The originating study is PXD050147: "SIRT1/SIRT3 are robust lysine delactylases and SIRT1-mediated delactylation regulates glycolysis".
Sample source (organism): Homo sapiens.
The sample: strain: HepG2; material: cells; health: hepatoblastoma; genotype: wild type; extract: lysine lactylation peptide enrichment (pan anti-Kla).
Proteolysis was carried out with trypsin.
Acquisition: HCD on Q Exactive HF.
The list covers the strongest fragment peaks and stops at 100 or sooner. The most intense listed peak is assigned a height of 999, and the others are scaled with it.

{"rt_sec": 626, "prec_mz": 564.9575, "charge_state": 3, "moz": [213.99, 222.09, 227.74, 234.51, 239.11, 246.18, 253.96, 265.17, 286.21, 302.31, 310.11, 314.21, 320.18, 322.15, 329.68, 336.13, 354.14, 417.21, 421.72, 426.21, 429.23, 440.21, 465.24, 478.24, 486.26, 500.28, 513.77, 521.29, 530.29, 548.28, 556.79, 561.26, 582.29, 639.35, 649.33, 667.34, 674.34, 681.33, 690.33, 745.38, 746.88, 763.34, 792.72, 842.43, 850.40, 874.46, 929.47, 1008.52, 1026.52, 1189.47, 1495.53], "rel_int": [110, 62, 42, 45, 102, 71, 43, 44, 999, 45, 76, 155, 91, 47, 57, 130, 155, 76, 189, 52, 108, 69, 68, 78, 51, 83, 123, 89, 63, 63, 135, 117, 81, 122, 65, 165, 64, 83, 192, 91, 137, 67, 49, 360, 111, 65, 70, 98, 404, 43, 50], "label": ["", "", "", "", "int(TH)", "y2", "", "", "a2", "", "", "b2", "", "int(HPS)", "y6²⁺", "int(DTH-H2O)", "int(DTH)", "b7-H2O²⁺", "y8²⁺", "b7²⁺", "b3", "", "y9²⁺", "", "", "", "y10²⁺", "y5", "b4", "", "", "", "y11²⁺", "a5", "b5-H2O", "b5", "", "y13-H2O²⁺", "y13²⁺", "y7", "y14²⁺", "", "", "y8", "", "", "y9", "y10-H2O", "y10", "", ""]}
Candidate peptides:
  K[Lactyl]IDTHPSPSHSSTVK: good, 90%
PTMs: lactylation on K1; Elemental formula: C72H117N21O26; Theoretical neutral mass: 1691.8479 Da; Species: Homo sapiens; Measured neutral mass: 1691.851 Da